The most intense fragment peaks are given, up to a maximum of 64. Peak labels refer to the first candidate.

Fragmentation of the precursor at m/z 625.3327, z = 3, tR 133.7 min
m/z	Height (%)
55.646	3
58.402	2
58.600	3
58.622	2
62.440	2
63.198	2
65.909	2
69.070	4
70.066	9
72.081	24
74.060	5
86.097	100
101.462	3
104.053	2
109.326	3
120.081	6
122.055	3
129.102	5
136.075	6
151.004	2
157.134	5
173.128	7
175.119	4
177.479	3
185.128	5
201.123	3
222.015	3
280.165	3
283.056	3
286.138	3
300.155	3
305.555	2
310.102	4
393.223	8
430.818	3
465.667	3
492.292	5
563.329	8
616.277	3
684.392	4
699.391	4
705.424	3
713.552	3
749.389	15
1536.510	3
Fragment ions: y1 = 175.119, y3 = 393.223, y4 = 492.292, y5 = 563.329, y7 = 749.389, b2 = 185.128, b3 = 300.155, a2 = 157.134, VT-CO internal = 173.128, VT internal = 201.123, imm(P) = 70.066, imm(V) = 72.081, imm(T) = 74.060, imm(L/I) = 86.097, imm(M) = 104.053, imm(F) = 120.081
Rank 1: ALDNGMPVTLIGEAVFAR
Estimated probability: 0.90
Mods: none | From protein: 6-phosphogluconate dehydrogenase, decarboxylating (CNAG_07561, J9VI11) | Precursor neutral mass: 1872.976 Da | Termini: one end was not made by the enzyme | Residues whose order the peaks leave open: A1-L2, N4-I11, G12-E13, F16-A17

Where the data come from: The sample was prepared from Cryptococcus neoformans VNI. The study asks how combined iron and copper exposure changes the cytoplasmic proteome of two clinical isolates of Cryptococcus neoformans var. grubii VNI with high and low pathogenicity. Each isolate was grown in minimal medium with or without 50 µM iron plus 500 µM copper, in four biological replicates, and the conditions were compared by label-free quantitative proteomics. Sample details: strain: clinical isolate 2807 (VNI); material: cytoplasmic protein extract of yeast cells; medium: minimal medium. Cleaved with trypsin. The data come from Q Exactive HF.